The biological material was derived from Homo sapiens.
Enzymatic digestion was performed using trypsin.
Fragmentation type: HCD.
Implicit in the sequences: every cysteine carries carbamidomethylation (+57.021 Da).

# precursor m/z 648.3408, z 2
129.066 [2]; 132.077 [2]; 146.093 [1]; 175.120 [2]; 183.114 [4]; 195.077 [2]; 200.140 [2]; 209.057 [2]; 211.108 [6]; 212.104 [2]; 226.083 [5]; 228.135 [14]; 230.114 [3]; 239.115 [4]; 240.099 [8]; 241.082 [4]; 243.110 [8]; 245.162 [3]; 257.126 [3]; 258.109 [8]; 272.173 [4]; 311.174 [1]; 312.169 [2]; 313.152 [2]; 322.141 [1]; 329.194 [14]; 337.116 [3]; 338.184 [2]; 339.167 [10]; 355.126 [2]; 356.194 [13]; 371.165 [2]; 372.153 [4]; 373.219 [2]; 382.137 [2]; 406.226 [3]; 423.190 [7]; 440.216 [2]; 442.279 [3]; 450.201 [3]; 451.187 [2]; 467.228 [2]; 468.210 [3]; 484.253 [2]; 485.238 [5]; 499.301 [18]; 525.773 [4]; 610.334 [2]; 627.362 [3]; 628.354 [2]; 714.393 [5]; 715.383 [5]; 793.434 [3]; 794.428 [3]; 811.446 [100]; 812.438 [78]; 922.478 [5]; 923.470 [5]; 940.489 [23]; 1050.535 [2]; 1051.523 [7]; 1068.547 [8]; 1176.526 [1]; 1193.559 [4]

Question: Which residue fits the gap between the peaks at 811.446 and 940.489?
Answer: Taking the difference yields 129.043, in agreement with glutamine (Q) with deamidation, residue mass 129.043.

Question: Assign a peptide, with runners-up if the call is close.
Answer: LNQQ(+0.98)PSQGLGPR
Probability: 99%

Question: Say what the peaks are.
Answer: 175.120 = y1, 200.140 = a2, 211.108 = b2-NH3, 228.135 = b2, 230.114 = QQ(+0.98)-CO internal, 243.110 = NQ internal, 258.109 = QQ(+0.98) internal, 272.173 = y2, 312.169 = y3-NH3, 313.152 = PSQ internal, 329.194 = y3, 338.184 = b3-H2O, 339.167 = b3-NH3, 356.194 = b3, 372.153 = NQQ(+0.98) internal, 406.226 = y8²⁺, 442.279 = y4, 467.228 = b4-H2O, 468.210 = b4-NH3, 485.238 = b4, 499.301 = y5, 525.773 = y10-H2O²⁺, 610.334 = y6-NH3, 627.362 = y6, 714.393 = y7, 793.434 = y8-H2O, 811.446 = y8, 922.478 = y9-H2O, 923.470 = y9-NH3, 940.489 = y9, 1050.535 = y10-H2O, 1051.523 = y10-NH3, 1068.547 = y10

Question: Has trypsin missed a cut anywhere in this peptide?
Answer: Missed sites: 0.

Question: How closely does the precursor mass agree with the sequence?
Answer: We calculate m/z 648.3388, so the error is +3.1 ppm.

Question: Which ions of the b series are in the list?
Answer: b2, b3 and b4.